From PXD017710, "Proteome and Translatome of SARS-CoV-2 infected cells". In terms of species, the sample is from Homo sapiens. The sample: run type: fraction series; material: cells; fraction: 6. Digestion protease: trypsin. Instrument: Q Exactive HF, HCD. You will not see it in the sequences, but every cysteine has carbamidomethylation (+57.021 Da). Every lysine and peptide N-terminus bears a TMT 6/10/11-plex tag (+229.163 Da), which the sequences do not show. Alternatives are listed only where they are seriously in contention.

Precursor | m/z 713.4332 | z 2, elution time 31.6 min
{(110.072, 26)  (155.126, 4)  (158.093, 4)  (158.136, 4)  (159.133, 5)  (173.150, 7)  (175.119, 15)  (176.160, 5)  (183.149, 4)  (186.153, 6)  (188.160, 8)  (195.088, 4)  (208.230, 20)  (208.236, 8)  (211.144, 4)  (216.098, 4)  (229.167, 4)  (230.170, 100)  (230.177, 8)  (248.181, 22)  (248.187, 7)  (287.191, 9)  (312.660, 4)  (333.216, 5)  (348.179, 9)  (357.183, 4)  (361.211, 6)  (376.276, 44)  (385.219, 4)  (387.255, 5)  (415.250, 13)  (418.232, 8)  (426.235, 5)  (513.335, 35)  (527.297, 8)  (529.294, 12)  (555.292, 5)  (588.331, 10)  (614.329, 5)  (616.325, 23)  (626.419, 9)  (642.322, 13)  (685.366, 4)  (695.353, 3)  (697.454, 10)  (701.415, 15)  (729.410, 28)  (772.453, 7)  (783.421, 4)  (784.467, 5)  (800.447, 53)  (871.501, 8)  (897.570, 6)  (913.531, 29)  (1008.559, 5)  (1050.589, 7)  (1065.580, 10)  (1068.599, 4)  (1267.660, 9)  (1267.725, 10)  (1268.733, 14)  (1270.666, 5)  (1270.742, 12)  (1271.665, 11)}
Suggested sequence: GQNSLALHK
Posterior probability: 0.99
Modifications: only the fixed ones; Mass error: +0.9 ppm; Matched intensity: 58%; Bond coverage: 8 of 8; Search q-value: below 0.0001; Source protein: Ras-related protein Ral-A (RALA, P11233); Taxon: Homo sapiens; Neutral mass: 1424.852 Da
Annotation:
- 110.07: imm(H)
- 230.17: intact tag
- 287.19: b1
- 376.28: y1
- 387.26: a2
- 415.25: b2
- 513.34: y2
- 529.29: b3
- 588.33: a4
- 616.33: b4
- 626.42: y3
- 697.45: y4
- 701.42: a5
- 729.41: b5
- 772.45: a6
- 783.42: b6-NH3
- 800.45: b6
- 897.57: y6
- 913.53: b7
- 1050.59: b8